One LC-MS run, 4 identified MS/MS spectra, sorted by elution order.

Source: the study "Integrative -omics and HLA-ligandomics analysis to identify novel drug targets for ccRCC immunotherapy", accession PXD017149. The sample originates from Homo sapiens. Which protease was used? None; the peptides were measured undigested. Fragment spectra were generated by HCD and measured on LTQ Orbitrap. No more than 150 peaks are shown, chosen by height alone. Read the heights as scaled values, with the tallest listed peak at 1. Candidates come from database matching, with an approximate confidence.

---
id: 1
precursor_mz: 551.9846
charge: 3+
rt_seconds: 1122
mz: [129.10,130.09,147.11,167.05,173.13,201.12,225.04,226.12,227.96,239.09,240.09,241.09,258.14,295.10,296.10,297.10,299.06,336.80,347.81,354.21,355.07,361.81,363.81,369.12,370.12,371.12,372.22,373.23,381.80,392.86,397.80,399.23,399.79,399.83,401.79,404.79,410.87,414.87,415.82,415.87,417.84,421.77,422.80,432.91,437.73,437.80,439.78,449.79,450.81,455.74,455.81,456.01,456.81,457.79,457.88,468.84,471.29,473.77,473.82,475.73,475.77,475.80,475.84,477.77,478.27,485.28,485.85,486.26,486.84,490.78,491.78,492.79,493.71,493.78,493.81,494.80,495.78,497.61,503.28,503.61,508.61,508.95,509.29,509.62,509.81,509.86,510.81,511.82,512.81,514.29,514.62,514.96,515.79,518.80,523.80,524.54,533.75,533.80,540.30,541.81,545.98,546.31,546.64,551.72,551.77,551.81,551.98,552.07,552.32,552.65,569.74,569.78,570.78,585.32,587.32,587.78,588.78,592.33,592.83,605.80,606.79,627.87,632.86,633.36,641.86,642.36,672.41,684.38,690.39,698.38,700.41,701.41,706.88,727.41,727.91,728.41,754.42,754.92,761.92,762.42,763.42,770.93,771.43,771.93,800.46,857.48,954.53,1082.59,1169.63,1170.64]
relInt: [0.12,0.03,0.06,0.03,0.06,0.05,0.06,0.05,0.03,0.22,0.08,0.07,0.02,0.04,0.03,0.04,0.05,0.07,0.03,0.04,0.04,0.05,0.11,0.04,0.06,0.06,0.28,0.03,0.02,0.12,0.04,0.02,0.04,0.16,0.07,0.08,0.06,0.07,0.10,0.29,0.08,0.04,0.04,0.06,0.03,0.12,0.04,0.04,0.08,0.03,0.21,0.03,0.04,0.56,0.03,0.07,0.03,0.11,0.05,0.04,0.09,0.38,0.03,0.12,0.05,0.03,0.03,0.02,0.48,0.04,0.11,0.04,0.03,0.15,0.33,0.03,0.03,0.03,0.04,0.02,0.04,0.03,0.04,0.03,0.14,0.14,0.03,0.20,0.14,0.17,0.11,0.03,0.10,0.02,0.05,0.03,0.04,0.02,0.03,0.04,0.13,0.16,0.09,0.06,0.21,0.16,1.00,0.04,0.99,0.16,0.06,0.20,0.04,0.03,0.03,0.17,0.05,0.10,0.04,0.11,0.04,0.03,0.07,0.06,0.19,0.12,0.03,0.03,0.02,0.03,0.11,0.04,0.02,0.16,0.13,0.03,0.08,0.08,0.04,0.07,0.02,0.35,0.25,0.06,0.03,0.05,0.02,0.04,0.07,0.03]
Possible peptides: {"ISGKRSAPGGGSKVPQK": "90%"}
PTMs: none
Bonds covered: 10 of 16
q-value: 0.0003
Neutral mass: 1652.932 Da
Residues whose order the peaks leave open: K4-A7, G10-K13
Fragment annotation: 551.98 p^3+ | 552.32 p^3+ M+1 | 770.93 y16^2+ | 372.22 y3 | 771.43 y16^2+ M+1 | 641.86 b14^2+ | 514.29 y16^3+ | 727.41 y15^2+ | 546.31 p-17^3+ | 552.65 p^3+ M+2 | 545.98 p-18^3+ | 727.91 y15^2+ M+1 | 129.10 y1-18 | 642.36 b14^2+ M+1 | 477.77 y10^2+ | 514.62 y16^3+ M+1 | 700.41 b7 | 592.33 b13^2+ | 546.64 p-17^3+ M+1 | 754.42 b16^2+ | 754.92 b16^2+ M+1 | 762.42 y16-17^2+ | 632.86 b14-18^2+ | 173.13 a2 | 771.93 y16^2+ M+2 | 147.11 y1 | 633.36 b14-18^2+ M+1 | 226.12 int APG | 201.12 b2 | 857.48 y9 | 478.27 y10^2+ M+1 | 592.83 b13^2+ M+1 | 761.92 y16-18^2+ | 701.41 b7 M+1 | 354.21 y3-18 | 373.23 y3 M+1 | 514.96 y16^3+ M+2 | 672.41 a7 | 130.09 y1-17 | 728.41 y15^2+ M+2 | 471.29 y4 | 800.46 y8 | 485.28 y15^3+ | 258.14 b3 | 399.23 b8^2+ | 954.53 y10 | 690.39 b15^2+

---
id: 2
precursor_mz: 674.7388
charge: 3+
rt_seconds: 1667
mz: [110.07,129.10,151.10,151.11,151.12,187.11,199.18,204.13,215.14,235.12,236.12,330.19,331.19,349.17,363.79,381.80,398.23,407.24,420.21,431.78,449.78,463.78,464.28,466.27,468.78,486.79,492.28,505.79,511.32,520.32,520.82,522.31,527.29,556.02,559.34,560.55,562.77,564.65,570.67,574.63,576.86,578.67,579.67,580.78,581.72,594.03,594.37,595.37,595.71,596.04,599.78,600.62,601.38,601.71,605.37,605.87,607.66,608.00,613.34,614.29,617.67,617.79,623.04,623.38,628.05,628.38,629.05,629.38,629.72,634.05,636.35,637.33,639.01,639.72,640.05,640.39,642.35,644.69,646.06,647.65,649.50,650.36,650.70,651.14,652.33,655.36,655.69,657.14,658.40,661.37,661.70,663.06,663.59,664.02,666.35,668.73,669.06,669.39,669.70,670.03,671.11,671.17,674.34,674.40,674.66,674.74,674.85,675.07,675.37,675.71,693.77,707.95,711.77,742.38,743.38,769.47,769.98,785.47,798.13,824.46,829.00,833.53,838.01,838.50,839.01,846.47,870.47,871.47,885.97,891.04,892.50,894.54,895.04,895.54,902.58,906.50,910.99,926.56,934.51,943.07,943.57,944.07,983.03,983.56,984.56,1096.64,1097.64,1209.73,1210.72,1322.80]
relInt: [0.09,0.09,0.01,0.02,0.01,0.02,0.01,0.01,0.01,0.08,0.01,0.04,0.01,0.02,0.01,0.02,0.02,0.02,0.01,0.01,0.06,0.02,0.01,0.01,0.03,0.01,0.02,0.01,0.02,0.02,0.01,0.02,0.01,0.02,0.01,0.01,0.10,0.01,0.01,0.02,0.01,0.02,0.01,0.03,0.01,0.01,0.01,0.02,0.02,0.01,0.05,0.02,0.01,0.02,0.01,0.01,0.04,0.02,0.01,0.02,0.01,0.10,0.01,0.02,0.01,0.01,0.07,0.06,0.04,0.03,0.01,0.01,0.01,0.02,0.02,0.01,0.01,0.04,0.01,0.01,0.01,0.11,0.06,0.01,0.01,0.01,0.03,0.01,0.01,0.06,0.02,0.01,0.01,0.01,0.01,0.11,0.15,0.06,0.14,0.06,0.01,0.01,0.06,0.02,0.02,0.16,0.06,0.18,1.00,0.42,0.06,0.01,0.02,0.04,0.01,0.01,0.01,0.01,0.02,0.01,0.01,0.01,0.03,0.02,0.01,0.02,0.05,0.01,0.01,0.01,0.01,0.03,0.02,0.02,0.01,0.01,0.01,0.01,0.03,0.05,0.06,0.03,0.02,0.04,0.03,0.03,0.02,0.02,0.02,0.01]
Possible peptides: {"HPLHSKIIIIKKGHAKDS": "99%"}
PTMs: none
Bonds covered: 12 of 17
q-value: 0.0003
Neutral mass: 2021.195 Da
Residues whose order the peaks leave open: L3-H4, S5-K6, G13-H14, K16-S18
Fragment annotation: 675.07 p^3+ M+1 | 674.74 p^3+ | 669.06 p-17^3+ | 668.73 p-18^3+ | 110.07 immonium H | 235.12 b2 | 629.05 y17^3+ | 669.39 p-17^3+ M+1 | 629.38 y17^3+ M+1 | 943.57 y17^2+ M+1 | 943.07 y17^2+ | 870.47 y8 | 742.38 y7 | 629.72 y17^3+ M+2 | 983.56 y9 | 330.19 b3-18 | 984.56 y9 M+1 | 894.54 y16^2+ | 944.07 y17^2+ M+2 | 1096.64 y10 | 398.23 b7-18^2+ | 614.29 y6 | 520.32 b9^2+ | 895.04 y16^2+ M+1 | 463.78 b8^2+ | 349.17 y3 | 1097.64 y10 M+1 | 1209.73 y11 | 895.54 y16^2+ M+2 | 492.28 y9^2+ | 511.32 b9-18^2+ | 407.24 b7^2+ | 743.38 y7 M+1 | 769.98 y14^2+ M+1 | 576.86 b10^2+ | 464.28 b8^2+ M+1 | 829.00 b15-17^2+ | 871.47 y8 M+1 | 520.82 b9^2+ M+1 | 926.56 b8 | 466.27 int LHSK | 605.37 y11^2+ | 769.47 y14^2+ | 605.87 y11^2+ M+1 | 331.19 b3-18 M+1 | 236.12 b2 M+1 | 420.21 y4 | 1322.80 y12

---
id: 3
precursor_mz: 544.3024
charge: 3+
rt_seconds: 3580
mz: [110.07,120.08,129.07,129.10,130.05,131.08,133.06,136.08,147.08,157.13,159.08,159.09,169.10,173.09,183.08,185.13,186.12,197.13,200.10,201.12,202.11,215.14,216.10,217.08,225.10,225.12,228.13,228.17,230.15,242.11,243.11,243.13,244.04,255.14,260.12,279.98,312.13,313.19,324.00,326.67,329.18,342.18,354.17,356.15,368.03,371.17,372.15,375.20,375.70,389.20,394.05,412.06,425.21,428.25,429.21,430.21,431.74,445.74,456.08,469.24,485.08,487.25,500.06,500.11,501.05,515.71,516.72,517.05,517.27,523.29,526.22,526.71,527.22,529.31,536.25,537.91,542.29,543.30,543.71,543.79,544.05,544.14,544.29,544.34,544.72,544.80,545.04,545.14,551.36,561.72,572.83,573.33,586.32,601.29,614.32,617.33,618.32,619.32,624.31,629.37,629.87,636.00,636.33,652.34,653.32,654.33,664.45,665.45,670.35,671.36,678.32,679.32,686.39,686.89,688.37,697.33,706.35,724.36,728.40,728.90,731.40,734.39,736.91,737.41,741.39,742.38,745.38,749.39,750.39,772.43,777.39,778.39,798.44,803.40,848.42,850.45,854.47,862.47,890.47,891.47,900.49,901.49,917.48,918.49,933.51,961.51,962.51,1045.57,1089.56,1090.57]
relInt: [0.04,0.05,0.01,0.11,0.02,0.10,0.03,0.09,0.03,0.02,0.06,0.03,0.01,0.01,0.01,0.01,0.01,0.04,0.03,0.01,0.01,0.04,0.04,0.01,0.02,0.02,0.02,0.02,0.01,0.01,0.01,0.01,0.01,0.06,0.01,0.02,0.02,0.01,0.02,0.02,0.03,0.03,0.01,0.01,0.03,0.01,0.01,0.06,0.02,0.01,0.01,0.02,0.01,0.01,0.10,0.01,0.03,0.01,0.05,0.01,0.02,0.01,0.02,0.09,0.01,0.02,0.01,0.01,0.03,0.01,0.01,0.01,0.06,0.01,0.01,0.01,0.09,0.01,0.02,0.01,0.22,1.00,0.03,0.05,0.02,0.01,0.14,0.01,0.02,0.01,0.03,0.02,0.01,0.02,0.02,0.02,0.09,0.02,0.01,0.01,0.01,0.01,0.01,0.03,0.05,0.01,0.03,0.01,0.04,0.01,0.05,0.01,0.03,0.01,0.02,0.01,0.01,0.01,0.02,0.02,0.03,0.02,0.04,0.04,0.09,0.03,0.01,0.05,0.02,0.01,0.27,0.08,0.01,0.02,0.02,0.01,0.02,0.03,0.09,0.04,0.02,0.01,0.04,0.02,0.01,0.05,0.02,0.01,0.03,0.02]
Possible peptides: {"SATNIVKWITKQQN": "99%"}
PTMs: none
Bonds covered: 11 of 13
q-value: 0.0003
Neutral mass: 1629.885 Da
Residues whose order the peaks leave open: K11-Q13
Fragment annotation: 131.08 a2 | 618.32 y5 | 159.08 b2 | 917.48 y7 | 736.91 y12^2+ | 737.41 y12^2+ M+1 | 731.40 y6 | 686.39 y11^2+ | 159.09 immonium W | 517.27 y4 | 133.06 y1 | 572.83 y9^2+ | 728.90 y12-17^2+ M+1 | 900.49 b8 | 601.29 y5-17 | 728.40 y12-17^2+ | 573.33 y9^2+ M+1 | 619.32 y5 M+1 | 918.49 y7 M+1 | 523.29 y8^2+ | 686.89 y11^2+ M+1 | 487.25 b5 | 372.15 y3-17 | 356.15 b4-18 | 1045.57 y8 | 772.43 y13^2+ | 243.11 y2-18 | 371.17 y3-18 | 586.32 b6 | 242.11 b3-18 | 260.12 b3 | 629.37 y10^2+ | 469.24 b5-18
Likely co-fragmented peptide: YGTREAVIAQISSHV, 3+, precursor 544.29. Ions: 255.14 y2 | 342.18 y3 | 429.21 y4 | 542.29 y5 | 670.35 y6 | 678.32 b6 | 741.39 y7 | 777.39 b7 | 854.47 y8 | 890.47 b8 | 961.51 b9 | 1089.56 b10

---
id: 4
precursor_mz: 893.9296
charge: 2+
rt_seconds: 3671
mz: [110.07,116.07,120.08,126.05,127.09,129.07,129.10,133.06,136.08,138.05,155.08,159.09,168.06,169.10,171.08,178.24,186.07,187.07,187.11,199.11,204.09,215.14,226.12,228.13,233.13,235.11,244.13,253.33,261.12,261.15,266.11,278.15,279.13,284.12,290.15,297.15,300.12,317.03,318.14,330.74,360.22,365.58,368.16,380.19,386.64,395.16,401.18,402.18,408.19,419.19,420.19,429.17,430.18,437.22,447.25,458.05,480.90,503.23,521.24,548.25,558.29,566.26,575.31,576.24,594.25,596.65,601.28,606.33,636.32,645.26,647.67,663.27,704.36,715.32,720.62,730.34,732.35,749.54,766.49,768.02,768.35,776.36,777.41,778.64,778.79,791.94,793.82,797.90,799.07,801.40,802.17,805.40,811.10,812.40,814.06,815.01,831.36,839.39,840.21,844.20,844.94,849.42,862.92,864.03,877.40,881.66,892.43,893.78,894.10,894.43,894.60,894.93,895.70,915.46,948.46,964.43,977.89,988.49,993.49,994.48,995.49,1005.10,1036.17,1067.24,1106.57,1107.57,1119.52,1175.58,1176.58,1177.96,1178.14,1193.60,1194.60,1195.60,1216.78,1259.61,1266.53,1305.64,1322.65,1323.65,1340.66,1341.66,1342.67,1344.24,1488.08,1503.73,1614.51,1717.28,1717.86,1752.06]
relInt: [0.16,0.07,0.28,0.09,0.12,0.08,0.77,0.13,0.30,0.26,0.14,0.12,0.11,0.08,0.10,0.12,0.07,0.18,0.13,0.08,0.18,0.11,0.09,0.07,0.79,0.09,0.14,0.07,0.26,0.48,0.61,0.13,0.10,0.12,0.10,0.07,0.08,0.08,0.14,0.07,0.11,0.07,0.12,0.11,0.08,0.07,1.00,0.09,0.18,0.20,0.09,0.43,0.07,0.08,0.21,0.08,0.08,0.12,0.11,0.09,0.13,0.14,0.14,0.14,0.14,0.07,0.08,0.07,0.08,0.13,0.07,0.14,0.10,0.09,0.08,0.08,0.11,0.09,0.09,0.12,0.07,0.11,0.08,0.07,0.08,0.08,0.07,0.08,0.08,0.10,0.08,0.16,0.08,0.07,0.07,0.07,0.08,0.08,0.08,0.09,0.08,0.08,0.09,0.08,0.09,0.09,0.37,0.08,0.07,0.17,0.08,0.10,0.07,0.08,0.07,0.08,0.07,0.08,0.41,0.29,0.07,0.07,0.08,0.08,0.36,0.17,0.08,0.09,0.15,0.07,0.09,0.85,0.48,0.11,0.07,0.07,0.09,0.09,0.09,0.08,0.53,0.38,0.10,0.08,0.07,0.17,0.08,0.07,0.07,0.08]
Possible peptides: {"EGPYFSLTSTEQSVKN": "99%"}
PTMs: none
Bonds covered: 12 of 15
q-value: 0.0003
Neutral mass: 1785.845 Da
Residues whose order the peaks leave open: E1-G2, T8-S9, K15-N16
Fragment annotation: 1193.60 y11 | 233.13 int PY-28 | 266.11 b3-18 | 1340.66 y12 | 1194.60 y11 M+1 | 261.15 y2 | 429.17 b4-18 | 993.49 y9 | 1341.66 y12 M+1 | 1106.57 y10 | 136.08 immonium Y | 994.48 y9 M+1 | 120.08 immonium F | 261.12 int PY | 447.25 y4 | 408.19 int PYF | 187.07 b2 | 1107.57 y10 M+1 | 1503.73 y13 | 805.40 y7 | 318.14 int GPY | 566.26 a5 | 575.31 y5 | 576.24 b5-18 | 155.08 int GP | 663.27 b6-18 | 594.25 b5 | 244.13 y2-17 | 558.29 y5-17 | 187.11 int SV | 284.12 b3 | 127.09 int GP-28 | 776.36 b7-18 | 360.22 y3 | 215.14 int LT | 1195.60 y11 M+2 | 1342.67 y12 M+2 | 704.36 y6 | 235.11 int FS | 877.40 b8-18 | 1175.58 y11-18 | 1322.65 y12-18 | 1323.65 y12-18 M+1 | 169.10 int SV-18 | 964.43 b9-18 | 995.49 y9 M+2 | 430.18 b4-18 M+1